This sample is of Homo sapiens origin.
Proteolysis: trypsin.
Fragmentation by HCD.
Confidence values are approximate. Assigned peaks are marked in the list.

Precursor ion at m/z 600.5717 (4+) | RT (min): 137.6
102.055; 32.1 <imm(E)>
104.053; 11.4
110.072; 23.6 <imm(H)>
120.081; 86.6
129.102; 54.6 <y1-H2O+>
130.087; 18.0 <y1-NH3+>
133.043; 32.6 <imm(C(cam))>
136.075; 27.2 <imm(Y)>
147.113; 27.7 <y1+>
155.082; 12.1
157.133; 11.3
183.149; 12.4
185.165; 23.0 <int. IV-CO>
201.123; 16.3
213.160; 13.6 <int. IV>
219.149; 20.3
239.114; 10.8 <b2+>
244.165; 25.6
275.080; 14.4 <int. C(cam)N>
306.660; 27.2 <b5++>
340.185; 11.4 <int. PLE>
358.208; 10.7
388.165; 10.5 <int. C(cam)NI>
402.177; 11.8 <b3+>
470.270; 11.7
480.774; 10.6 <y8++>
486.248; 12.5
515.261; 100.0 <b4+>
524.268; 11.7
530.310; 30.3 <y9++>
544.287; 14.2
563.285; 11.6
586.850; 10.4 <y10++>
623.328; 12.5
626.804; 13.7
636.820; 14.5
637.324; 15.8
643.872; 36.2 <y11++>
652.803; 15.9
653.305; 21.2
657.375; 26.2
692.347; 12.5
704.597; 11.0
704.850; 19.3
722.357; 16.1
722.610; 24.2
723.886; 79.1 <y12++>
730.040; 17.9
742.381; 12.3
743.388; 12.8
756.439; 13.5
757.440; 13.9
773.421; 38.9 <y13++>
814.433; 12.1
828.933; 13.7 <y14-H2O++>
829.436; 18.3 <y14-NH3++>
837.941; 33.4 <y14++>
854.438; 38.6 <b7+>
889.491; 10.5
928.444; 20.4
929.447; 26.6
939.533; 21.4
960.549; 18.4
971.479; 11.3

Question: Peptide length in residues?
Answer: Its length is 20 residues.

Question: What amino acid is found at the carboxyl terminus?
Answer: K = lysine.

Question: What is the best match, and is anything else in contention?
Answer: HTYLPLEVC(cam)NIVAGQRC(cam)IKK
ID confidence: almost certain

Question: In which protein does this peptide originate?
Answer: Protein argonaute-4 (AGO4, Q9HCK5), residues 326 to 345; the same sequence is also encoded elsewhere (other genes: 3).